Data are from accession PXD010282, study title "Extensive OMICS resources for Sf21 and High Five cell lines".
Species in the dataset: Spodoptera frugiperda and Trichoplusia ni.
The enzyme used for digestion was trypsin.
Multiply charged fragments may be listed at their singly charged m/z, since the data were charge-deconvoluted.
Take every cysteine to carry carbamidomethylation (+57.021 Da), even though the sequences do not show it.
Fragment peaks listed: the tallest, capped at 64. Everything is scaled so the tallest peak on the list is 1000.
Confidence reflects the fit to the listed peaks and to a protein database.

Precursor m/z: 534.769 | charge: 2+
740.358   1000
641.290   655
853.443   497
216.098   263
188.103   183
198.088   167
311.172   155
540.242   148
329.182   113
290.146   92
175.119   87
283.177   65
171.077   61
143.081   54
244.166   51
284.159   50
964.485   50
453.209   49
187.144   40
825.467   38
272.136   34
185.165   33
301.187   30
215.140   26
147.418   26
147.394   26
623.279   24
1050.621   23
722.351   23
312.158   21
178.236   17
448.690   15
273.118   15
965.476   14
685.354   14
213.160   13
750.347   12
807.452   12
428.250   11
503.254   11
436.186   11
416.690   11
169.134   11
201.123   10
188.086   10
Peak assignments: {"175.119": "y1 +R", "290.146": "y2 +N[Deamidated]", "453.209": "y3 +Y", "540.242": "y4 +S", "641.290": "y5 +T", "740.358": "y6 +V", "853.443": "y7 +I", "216.098": "b2 +NT", "329.182": "b3 +I", "428.250": "b4 +V", "272.136": "y2-H2O", "273.118": "y2-NH3", "436.186": "y3-NH3", "623.279": "y5-H2O", "722.351": "y6-H2O", "198.088": "b2-H2O", "311.172": "b3-H2O", "312.158": "b3-NH3", "188.103": "a2", "301.187": "a3", "185.165": "internal IV-CO", "187.144": "internal TI-CO", "201.123": "internal VT", "213.160": "internal IV", "215.140": "internal TI"}
Peptide matches:
1) NTIVTSYN[Deamidated]R | 99%
Modified residues: deamidation on N8; Calculated monoisotopic mass: 1067.5247 Da; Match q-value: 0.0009; Order not fixed by the main ion series: N1-T2